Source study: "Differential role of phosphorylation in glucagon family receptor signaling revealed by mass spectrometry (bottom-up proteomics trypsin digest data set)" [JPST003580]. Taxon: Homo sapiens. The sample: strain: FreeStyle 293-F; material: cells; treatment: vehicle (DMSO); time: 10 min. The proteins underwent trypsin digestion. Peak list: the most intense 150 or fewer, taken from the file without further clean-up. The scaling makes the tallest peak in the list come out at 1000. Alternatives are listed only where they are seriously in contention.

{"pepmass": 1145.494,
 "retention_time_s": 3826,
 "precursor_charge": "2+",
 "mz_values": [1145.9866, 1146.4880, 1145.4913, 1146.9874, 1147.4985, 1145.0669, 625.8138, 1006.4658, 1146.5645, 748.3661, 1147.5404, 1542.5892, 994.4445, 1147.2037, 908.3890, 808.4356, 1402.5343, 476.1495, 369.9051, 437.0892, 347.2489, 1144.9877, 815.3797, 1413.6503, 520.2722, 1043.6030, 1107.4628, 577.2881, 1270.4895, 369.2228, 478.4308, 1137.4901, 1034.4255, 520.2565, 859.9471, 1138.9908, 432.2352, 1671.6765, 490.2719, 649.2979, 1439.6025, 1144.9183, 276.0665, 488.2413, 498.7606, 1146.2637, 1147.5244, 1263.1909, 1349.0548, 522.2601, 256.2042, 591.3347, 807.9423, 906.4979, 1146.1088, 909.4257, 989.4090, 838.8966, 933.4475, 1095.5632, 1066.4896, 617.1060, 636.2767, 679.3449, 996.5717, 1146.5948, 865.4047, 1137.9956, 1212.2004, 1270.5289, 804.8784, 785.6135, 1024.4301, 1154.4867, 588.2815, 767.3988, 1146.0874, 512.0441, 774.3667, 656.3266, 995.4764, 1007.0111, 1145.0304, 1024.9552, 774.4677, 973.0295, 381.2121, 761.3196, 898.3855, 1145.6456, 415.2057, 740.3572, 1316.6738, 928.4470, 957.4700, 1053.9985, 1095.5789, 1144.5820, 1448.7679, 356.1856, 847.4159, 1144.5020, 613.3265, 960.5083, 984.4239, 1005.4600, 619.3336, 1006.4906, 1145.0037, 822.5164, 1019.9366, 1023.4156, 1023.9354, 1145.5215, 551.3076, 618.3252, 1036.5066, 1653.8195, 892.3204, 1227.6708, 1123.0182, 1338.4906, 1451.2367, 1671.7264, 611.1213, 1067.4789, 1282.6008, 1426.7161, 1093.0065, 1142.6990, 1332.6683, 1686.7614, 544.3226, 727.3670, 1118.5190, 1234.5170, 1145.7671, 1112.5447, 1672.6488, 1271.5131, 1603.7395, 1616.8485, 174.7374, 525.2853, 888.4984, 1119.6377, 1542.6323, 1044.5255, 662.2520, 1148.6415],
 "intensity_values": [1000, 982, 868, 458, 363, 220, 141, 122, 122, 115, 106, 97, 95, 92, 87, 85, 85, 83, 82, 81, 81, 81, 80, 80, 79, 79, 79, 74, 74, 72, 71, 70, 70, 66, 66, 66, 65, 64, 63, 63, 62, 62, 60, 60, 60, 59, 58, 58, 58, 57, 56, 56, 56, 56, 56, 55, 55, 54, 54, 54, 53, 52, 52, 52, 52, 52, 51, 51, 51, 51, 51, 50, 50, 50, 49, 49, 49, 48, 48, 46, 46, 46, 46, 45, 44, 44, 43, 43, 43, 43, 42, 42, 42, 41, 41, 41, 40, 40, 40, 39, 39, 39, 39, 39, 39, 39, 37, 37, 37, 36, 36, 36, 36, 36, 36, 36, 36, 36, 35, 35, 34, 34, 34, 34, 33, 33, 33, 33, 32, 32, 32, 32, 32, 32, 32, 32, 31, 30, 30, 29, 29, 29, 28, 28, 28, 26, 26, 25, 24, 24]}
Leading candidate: LMAGFVEC[Carbamidomethyl]LDC[Carbamidomethyl]EDAEEFVR (strong)
Intensity explained: 15%
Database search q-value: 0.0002
Source protein: Nuclear pore complex protein Nup205 (NUP205, Q92621)
Position in protein: 947-965
Species: Homo sapiens
Annotation:
- 679.3449: y5
- 865.4047: y7 +DA
- 994.4445: y8 +E
- 1154.4867: y9 +C[Carbamidomethyl]
- 1542.5892: y12 +C[Carbamidomethyl]LD
- 1671.6765: y13 +E
- 1023.4156: y17^2
- 520.2565: b5
- 619.3336: b6 +V
- 748.3661: b7 +E
- 908.3890: b8 +C[Carbamidomethyl]
- 1118.5190: b10-18
- 591.3347: a6
- 1145.4913: precursor^2